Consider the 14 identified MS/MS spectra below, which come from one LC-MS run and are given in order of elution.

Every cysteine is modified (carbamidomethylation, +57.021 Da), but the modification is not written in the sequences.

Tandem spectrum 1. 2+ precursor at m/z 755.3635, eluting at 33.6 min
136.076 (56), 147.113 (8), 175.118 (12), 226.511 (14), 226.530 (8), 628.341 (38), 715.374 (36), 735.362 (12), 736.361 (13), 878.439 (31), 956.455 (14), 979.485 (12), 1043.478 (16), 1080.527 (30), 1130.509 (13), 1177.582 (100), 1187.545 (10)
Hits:
#1 SGSTPTTYSPSPATR, probability 0.99
Share of listed intensity explained: 75%
Protein match: Uncharacterized protein (A0A3Q7HIP1)
Location: 77-91
Peak assignments:
y1	175.118
y6	628.341
y7	715.374
y8	878.439
y9	979.485
y10	1080.527
y11	1177.582
Imm-Y	136.076

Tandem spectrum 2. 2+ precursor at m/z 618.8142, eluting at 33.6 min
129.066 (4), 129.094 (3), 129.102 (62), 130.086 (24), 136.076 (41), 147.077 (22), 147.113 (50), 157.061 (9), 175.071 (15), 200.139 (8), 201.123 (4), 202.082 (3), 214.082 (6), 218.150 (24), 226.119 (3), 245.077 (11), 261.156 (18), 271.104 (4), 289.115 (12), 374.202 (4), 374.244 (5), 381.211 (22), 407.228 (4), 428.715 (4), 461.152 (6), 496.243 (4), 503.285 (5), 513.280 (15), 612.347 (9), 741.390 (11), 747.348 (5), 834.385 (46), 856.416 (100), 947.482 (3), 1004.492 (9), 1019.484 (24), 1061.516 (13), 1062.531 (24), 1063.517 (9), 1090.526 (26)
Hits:
#1 LRQDVEDYAK, probability 0.99
Share of listed intensity explained: 65%
Protein match: Serine hydroxymethyltransferase (LOC101264818, A0A3Q7G863)
Location: 492-501
Peak assignments:
y1	147.113
y2	218.150
y3	381.211
y4	496.243
b4	513.280
b5	612.347
b6	741.390
b7	856.416
b7²⁺	428.715
b8	1019.484
b9	1090.526
y1-H2O	129.102
y1-NH3	130.086
y2-H2O	200.139
y2-NH3	201.123
internal ED	245.077
Imm-Y	136.076
Probable second peptide in the scan: SSGGLSEDEINK (2+, m/z 618.29): b2 175.071, y2 261.156, b4 289.115, y4 503.285, y6 747.348, y7 834.385, y9 1004.492, y10 1061.516

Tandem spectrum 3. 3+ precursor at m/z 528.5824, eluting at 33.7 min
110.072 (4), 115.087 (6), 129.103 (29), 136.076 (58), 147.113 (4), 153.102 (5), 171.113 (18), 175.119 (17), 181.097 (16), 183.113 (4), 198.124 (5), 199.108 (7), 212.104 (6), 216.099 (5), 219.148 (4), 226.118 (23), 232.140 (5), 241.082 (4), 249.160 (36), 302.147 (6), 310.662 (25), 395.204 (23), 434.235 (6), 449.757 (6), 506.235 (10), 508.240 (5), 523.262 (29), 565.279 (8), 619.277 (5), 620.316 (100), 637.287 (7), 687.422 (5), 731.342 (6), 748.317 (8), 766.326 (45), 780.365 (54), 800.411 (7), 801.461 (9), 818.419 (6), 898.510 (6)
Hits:
#1 KSEYEEPTPQYGR, probability 0.99
Share of listed intensity explained: 62%
Protein match: Uncharacterized protein (A0A3Q7FB67)
Location: 218-230
Peak assignments:
y1	175.119
y2	232.140
y3	395.204
y4	523.262
y5	620.316
y5²⁺	310.662
y7	818.419
b4	508.240
b5	637.287
b6	766.326
y4-NH3	506.235
y5-NH3²⁺	302.147
y7-H2O	800.411
b2-H2O	198.124
b2-NH3	199.108
b5-H2O	619.277
b6-H2O	748.317
internal PQ	226.118
Imm-Y	136.076

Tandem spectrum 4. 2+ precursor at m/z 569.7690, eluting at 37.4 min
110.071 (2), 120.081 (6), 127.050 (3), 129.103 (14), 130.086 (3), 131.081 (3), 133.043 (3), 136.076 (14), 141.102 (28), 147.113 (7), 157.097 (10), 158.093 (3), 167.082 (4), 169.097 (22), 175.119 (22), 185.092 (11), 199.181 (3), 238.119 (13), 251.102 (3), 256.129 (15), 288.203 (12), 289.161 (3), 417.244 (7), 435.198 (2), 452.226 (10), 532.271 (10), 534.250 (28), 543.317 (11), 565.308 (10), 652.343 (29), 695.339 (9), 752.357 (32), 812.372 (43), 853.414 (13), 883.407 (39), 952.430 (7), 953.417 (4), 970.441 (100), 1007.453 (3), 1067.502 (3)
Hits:
#1 APSACSLYNR, probability 0.99
Share of listed intensity explained: 75%
Protein match: Cupin type-1 domain-containing protein (LOC101260540, A0A3Q7H3C7)
Location: 279-288
Peak assignments:
y1	175.119
y2	289.161
y3	452.226
y4	565.308
y5	652.343
y6	812.372
y7	883.407
y8	970.441
y9	1067.502
y9²⁺	534.250
b2	169.097
b3	256.129
y1-NH3	158.093
y3-NH3	435.198
y8-H2O	952.430
y8-NH3	953.417
b3-H2O	238.119
a2	141.102
internal PS-CO	157.097
internal PS-H2O	167.082
internal PS	185.092
Imm-C(cam)	133.043
Imm-Y	136.076

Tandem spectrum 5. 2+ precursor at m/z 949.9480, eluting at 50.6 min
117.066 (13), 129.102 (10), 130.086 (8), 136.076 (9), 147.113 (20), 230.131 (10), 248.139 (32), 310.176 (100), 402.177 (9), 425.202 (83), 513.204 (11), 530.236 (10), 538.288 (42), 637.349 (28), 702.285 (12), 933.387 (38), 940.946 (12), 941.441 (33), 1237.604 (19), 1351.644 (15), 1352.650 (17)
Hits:
#1 QFGSQNGGQETQVIDYK, probability 0.90
Share of listed intensity explained: 87%
Peak assignments:
y1	147.113
y2	310.176
y3	425.202
y4	538.288
y5	637.349
y11	1237.604
y12	1351.644
y1-H2O	129.102
y1-NH3	130.086
b4-H2O	402.177
b5-H2O	530.236
b7-NH3	702.285
a2	248.139
prec-H2O²⁺	940.946
prec-NH3²⁺	941.441
Imm-Y	136.076
y12 isotope	1352.650

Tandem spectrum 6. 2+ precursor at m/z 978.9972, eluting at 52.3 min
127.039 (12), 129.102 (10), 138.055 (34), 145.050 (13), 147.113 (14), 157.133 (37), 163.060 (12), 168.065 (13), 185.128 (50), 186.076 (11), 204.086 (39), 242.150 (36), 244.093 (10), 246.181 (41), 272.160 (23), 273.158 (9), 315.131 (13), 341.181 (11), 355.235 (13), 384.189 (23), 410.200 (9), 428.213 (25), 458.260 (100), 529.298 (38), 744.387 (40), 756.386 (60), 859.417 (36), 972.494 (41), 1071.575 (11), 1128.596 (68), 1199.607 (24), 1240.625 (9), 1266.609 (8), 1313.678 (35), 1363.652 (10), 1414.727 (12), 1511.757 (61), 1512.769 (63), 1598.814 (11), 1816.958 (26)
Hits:
#1 AISSSPTGQGVLDSQAPDVK, probability 0.99
Share of listed intensity explained: 73%
Protein match: MI domain-containing protein (LOC101265205, A0A3Q7J3U5)
Location: 747-766
Peak assignments:
y1	147.113
y2	246.181
y4	458.260
y5	529.298
y7	744.387
y8	859.417
y9	972.494
y10	1071.575
y11	1128.596
y13	1313.678
y14	1414.727
y15	1511.757
y15²⁺	756.386
y16	1598.814
b2	185.128
b3	272.160
y1-H2O	129.102
b4-H2O	341.181
b5-H2O	428.213
a2	157.133
internal PTGQ	384.189
y15 isotope	1512.769

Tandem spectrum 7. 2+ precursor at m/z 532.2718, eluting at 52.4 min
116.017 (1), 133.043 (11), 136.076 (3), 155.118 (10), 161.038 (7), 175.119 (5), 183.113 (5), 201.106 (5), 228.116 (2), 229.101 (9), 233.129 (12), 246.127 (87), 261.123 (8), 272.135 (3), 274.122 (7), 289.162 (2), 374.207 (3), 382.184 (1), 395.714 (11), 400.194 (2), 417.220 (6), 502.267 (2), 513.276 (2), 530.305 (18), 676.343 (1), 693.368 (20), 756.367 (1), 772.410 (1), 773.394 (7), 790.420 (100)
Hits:
#1 CLPYLQNR, probability 0.99
Share of listed intensity explained: 88%
Peak assignments:
y1	175.119
y2	289.162
y3	417.220
y4	530.305
y5	693.368
y6	790.420
y6²⁺	395.714
b2	274.122
y2-NH3	272.135
y3-NH3	400.194
y4-NH3	513.276
y5-NH3	676.343
y6-NH3	773.394
a1	133.043
a2	246.127
internal PY-CO	233.129
internal PY	261.123
internal LPY	374.207
internal PYLQ	502.267
Imm-Y	136.076

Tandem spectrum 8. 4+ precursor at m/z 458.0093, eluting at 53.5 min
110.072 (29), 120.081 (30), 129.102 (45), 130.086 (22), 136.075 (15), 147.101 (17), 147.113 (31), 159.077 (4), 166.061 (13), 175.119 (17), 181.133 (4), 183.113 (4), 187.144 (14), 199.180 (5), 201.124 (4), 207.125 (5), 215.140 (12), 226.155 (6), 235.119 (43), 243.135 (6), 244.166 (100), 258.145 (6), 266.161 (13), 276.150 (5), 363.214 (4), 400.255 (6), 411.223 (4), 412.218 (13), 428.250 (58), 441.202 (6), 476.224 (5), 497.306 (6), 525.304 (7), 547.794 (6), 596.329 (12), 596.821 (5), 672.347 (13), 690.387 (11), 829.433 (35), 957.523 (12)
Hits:
#1 KGEIPIPHKPDIDLEK, probability 0.90
Share of listed intensity explained: 43%
Protein match: Water stress and hypersensitive response domain-containing protein (A0A3Q7J5Z0)
Location: 171-186
Peak assignments:
y1	147.113
y7	829.433
y8	957.523
y9²⁺	547.794
y10²⁺	596.329
b4	428.250
b5	525.304
y1-H2O	129.102
y1-NH3	130.086
y2-H2O	258.145
b4-NH3	411.223
a4	400.255
a5	497.306
internal PHK	363.214
Imm-H	110.072

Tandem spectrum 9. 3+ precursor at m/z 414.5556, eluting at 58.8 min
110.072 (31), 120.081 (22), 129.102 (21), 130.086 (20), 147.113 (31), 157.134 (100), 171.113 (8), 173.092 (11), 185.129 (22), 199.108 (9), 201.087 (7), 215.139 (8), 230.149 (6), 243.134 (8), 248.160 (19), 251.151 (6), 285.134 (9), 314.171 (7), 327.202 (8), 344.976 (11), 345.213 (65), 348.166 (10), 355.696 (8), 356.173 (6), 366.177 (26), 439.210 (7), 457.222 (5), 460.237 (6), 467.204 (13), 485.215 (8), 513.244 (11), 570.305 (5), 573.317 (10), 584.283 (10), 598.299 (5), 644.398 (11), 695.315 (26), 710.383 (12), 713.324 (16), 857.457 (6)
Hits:
#1 ALEAFHLDPTK, probability 0.99
Share of listed intensity explained: 79%
Protein match: Serine hydroxymethyltransferase (LOC101256090, A0A3Q7GNF6)
Location: 86-96
Peak assignments:
y1	147.113
y2	248.160
y3	345.213
y4	460.237
y6	710.383
y6²⁺	355.696
y7	857.457
b2	185.129
b3	314.171
y1-H2O	129.102
y1-NH3	130.086
y2-H2O	230.149
y3-H2O	327.202
a2	157.134
internal PT-CO	171.113
internal EA-CO	173.092
internal PT	199.108
internal EA	201.087
internal LE-CO	215.139
internal LE	243.134
internal HL	251.151
internal FH	285.134
internal AFH	356.173
internal HLD	366.177
internal EAFH	485.215
internal FHLD	513.244
Imm-H	110.072
Imm-F	120.081

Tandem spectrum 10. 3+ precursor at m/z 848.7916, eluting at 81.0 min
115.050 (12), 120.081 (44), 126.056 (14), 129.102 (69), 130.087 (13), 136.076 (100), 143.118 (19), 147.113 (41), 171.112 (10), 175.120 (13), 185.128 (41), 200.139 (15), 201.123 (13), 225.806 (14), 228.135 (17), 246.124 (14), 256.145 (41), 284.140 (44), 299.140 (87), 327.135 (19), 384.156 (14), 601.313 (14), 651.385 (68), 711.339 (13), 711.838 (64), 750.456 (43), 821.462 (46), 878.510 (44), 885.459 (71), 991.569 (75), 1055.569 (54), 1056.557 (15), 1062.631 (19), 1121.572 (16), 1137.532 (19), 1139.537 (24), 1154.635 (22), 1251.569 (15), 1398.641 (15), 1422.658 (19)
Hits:
#1 YYGLDKPGLNIGVVGLGGLGHM(+15.99)AVK, probability 0.90
Share of listed intensity explained: 50%
Protein match: Enoyl reductase (ER) domain-containing protein (A0A3Q7IRF9)
Location: 800-824
Peak assignments:
y1	147.113
y5	601.313
y9	885.459
y11	1055.569
y12	1154.635
b2	327.135
b3	384.156
b10	1121.572
y1-H2O	129.102
y1-NH3	130.087
y11-CH4SO	991.569
b16-H2O²⁺	821.462
a2	299.140
internal GLG	228.135
Imm-Y	136.076

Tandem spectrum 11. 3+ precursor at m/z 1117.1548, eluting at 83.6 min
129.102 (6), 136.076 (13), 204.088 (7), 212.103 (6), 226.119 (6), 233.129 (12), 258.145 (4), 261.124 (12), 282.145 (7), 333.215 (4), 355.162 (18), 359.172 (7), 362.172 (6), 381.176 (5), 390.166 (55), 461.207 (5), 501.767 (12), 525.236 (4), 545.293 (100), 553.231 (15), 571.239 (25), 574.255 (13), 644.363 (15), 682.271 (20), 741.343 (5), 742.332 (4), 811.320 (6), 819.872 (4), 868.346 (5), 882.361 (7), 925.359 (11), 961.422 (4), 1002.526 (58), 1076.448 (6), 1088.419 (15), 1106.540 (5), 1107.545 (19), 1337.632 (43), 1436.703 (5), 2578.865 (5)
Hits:
#1 (+42.01)-AAPYEYEEGGYPQETDAVGYDPNFVPDSVK, probability 0.90
Share of listed intensity explained: 79%
Protein match: Eukaryotic translation initiation factor 3 subunit L (A0A3Q7IL38)
Location: 2-31
Peak assignments:
y3	333.215
y5	545.293
y6	644.363
y9	1002.526
y9²⁺	501.767
y12	1337.632
y13	1436.703
b3	282.145
b5	574.255
y1-H2O	129.102
internal PN	212.103
internal PQ	226.119
internal PY-CO	233.129
internal PY	261.124
internal PQE	355.162
internal PNF	359.172
internal PYE	390.166
internal PYEY	553.231
internal PQETD	571.239
internal PYEYE	682.271
internal PYEYEE	811.320
Imm-Y	136.076

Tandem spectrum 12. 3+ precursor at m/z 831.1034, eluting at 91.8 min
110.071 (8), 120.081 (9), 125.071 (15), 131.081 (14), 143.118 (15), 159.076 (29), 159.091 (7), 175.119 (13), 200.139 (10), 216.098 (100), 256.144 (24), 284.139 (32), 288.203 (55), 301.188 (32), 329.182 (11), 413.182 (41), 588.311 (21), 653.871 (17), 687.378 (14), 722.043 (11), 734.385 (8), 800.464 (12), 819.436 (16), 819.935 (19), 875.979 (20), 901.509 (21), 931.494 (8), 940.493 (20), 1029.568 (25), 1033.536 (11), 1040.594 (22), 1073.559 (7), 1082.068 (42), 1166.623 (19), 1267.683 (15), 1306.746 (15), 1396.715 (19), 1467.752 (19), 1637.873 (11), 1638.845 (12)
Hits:
#1 SAGLPWELGLAETHQTLVANDLR, probability 0.99
Share of listed intensity explained: 85%
Peak assignments:
y1	175.119
y2	288.203
y5	588.311
y6	687.378
y7	800.464
y8	901.509
y9	1029.568
y10	1166.623
y11	1267.683
y12	1396.715
y13	1467.752
y13²⁺	734.385
y15	1637.873
y15²⁺	819.436
y16²⁺	875.979
y17²⁺	940.493
y18²⁺	1033.536
y19²⁺	1082.068
b2	159.076
b3	216.098
b4	329.182
y17-H2O²⁺	931.494
y19-NH3²⁺	1073.559
a2	131.081
a4	301.188
internal PW-CO	256.144
internal PW	284.139
internal PWE	413.182
Imm-H	110.071
Imm-W	159.091
y15²⁺ isotope	819.935

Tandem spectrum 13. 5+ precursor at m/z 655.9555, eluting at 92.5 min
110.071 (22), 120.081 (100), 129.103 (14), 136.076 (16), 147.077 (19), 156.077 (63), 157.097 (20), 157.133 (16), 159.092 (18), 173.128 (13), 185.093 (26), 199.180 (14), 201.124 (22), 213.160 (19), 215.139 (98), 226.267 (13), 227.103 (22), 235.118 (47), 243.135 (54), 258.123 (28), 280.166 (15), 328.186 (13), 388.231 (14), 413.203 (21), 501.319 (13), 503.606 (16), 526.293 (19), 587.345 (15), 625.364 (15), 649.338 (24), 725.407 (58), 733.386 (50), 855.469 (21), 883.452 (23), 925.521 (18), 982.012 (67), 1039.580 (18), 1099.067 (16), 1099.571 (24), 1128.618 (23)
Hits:
#1 LEPSIDLVIVPHPSHDLVQFNSISHLVNR, probability 0.90
Share of listed intensity explained: 66%
Protein match: glucuronokinase (A0A3Q7FDR2)
Location: 41-69
Peak assignments:
y3	388.231
y4	501.319
y6	725.407
y7³⁺	280.166
y8	925.521
y9	1039.580
y17²⁺	982.012
y19²⁺	1099.067
b2	243.135
y11-NH3²⁺	649.338
a2	215.139
internal PS-CO	157.097
internal SI-CO	173.128
internal PS	185.093
internal SI	201.124
internal LV	213.160
internal EP	227.103
internal PH	235.118
internal DLV	328.186
internal PSID	413.203
Imm-H	110.071
Imm-F	120.081
y19²⁺ isotope	1099.571

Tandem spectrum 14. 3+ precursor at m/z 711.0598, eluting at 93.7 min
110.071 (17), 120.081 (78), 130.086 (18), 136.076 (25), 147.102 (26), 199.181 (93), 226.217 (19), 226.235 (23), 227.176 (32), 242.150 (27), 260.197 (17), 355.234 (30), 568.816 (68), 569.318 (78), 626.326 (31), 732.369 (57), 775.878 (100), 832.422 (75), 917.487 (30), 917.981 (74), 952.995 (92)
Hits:
#1 ILAGLLSPDDGFLYVERPR, probability 0.90
Share of listed intensity explained: 81%
Protein match: ABC transporter domain-containing protein (ABCI9, A0A3Q7JPL2)
Location: 80-98
Peak assignments:
y9²⁺	568.816
y10²⁺	626.326
y12²⁺	732.369
y13²⁺	775.878
y14²⁺	832.422
y16²⁺	917.487
y17²⁺	952.995
b2	227.176
b4	355.234
a2	199.181
internal LAG	242.150
Imm-F	120.081
Imm-Y	136.076
y9²⁺ isotope	569.318

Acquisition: The material is from Solanum lycopersicum. Proteomes of tomato Micro-Tom wild type and gh3 mutant stamens are compared. Stamens from 10 mm buds were sampled under normal conditions and after 5 days of heat stress. The design tests genotype and heat effects. Conditions of this sample: strain: Micro-Tom; material: stamens from 10 mm floral buds. enzyme=trypsin. The mass spectrometer was Q Exactive.